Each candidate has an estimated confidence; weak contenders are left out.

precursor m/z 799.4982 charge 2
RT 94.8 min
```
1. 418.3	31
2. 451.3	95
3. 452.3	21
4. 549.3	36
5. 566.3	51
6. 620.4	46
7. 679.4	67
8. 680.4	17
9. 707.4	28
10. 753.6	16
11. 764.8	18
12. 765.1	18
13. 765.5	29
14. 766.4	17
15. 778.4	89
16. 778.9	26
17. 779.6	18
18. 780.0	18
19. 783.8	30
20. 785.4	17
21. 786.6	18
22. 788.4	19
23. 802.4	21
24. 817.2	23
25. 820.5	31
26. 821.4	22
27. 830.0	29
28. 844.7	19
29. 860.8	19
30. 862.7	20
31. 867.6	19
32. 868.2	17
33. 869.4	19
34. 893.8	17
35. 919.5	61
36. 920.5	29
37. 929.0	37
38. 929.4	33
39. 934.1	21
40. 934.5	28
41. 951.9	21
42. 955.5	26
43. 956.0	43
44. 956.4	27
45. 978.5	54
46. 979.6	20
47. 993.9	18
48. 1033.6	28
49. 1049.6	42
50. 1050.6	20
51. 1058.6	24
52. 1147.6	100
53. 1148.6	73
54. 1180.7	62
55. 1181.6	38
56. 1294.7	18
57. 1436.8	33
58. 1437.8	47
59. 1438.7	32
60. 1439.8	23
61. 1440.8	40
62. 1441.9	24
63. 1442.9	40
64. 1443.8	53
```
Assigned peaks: b1 418.3; y1 451.3; y1 M+1 452.3; b2 549.3; y2 566.3; b3 620.4; y3 679.4; y3 M+1 680.4; b4 707.4; y4 778.4; b5-H2O 802.4; b5 820.5; b6 919.5; b6 M+1 920.5; y6 978.5; y6 M+1 979.6; y7 1049.6; y7 M+1 1050.6; b8 1147.6; b8 M+1 1148.6; y8 1180.7; y8 M+1 1181.6
Possible peptides:
* (tmtpro)-LMASIVLDK(tmtpro) (very strong, 99%)
Mass error: +3.0 ppm
From protein: Alpha-mannosidase (MAN2B2, F7GM36)
Protein positions: 477-485
Precursor neutral mass: 1596.982 Da

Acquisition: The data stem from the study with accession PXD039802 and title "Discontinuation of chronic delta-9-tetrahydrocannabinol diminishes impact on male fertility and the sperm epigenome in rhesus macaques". Source organism: Macaca mulatta. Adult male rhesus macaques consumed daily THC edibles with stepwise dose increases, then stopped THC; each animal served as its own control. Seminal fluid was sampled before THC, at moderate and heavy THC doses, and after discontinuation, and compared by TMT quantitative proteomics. Experimental condition: run type: fraction series; material: seminal fluid; mixed conditions: pre-THC, moderate THC, heavy THC and post-discontinuation samples plus pooled reference. The protease here was trypsin. Data were collected on Orbitrap Fusion. Expect fragment mass errors of up to 0.5 m/z.